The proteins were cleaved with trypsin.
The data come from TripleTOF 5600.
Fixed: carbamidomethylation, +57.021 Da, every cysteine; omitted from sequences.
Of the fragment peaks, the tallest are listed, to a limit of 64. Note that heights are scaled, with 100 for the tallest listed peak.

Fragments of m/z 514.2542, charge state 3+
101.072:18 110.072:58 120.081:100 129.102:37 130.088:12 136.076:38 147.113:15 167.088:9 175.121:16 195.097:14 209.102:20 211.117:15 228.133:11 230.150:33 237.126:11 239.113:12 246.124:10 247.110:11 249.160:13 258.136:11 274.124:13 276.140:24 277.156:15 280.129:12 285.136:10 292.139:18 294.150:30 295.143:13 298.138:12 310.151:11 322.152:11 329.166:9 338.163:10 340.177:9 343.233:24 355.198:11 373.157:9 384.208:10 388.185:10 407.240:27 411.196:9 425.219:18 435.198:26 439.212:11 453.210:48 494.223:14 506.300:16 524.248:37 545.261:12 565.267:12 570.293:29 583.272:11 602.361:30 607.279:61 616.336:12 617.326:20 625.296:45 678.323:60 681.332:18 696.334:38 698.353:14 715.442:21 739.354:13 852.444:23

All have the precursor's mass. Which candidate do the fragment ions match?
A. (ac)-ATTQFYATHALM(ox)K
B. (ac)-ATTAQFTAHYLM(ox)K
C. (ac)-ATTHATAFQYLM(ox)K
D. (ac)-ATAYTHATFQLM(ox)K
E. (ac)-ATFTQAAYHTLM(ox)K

Candidate C. Ion matches (b and y): 3 for A, 4 for B, 8 for C, 3 for D and 3 for E.

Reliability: 99%
Assigned peaks: 120.081 is imm. F, 607.279 is b6-18, 678.323 is b7-18, 110.072 is imm. H, 453.210 is b4, 625.296 is b6, 696.334 is b7, 136.076 is imm. Y, 524.248 is b5, 129.102 is y1-18, 230.150 is y2-64, 294.150 is y2, 570.293 is y4, 435.198 is b4-18, 276.140 is y2-18, 343.233 is y3-64, 209.102 is int HA, 681.332 is y5-17, 101.072 is imm. Q, 292.139 is int THA-18, 425.219 is a4, 506.300 is y4-64, 277.156 is int YL, 147.113 is y1, 698.353 is y5, 249.160 is int YL-28, 130.088 is y1-17, 298.138 is b3-18, 239.113 is int TH, 310.151 is int THA